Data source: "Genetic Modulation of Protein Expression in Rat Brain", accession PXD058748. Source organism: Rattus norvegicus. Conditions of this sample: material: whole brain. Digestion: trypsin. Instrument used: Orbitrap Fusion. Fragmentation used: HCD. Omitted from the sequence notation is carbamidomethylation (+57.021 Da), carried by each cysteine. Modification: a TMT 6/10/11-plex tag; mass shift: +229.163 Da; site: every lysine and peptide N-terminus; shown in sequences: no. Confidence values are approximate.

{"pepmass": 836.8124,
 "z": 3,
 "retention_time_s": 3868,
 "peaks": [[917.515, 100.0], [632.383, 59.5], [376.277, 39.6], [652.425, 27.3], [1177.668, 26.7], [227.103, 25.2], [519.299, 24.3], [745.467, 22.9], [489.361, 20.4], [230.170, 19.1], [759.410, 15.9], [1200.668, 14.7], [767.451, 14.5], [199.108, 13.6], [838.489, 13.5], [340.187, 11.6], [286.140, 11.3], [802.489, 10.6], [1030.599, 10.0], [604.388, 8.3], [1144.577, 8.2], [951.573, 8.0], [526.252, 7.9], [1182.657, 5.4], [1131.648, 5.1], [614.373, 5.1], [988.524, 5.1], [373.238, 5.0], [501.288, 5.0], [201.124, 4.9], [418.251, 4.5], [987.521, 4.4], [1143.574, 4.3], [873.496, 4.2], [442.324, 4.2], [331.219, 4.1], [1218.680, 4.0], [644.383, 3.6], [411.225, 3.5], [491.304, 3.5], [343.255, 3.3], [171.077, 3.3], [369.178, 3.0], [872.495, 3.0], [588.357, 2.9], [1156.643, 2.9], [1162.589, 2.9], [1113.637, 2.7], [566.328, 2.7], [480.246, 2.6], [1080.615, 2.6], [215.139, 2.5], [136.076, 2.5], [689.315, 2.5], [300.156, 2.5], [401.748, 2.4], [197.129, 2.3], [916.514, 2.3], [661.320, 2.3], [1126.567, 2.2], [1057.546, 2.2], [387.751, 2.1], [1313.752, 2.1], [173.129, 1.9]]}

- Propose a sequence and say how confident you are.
  TSTILGDITSIPELADYIK (confidence 0.99)

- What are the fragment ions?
  136.08 = immonium Y, 173.13 = internal SI-CO, 197.13 = internal TI-H2O, 199.11 = internal PE-CO, 201.12 = internal SI, 215.14 = internal TI, 227.10 = internal PE, 230.17 = intact tag, 286.14 = internal LGD, 300.16 = internal LAD, 331.22 = b1, 340.19 = internal IPE, 376.28 = y1, 411.23 = internal PELA, 418.25 = b2, 489.36 = y2, 491.30 = a3, 501.29 = b3-H2O, 519.30 = b3, 526.25 = internal PELAD, 604.39 = a4, 614.37 = b4-H2O, 632.38 = b4, 652.43 = y3, 689.32 = internal PELADY, 745.47 = b5, 767.45 = y4, 802.49 = b6, 838.49 = y5, 917.52 = b7, 951.57 = y6, 1030.60 = b8, 1080.62 = y7, 1113.64 = b9-H2O, 1131.65 = b9, 1177.67 = y8, 1200.67 = b10-H2O, 1218.68 = b10, 1313.75 = b11-H2O

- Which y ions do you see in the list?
  y1, y2, y3, y4, y5, y6, y7 and y8.

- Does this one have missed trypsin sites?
  Missed cleavages: none.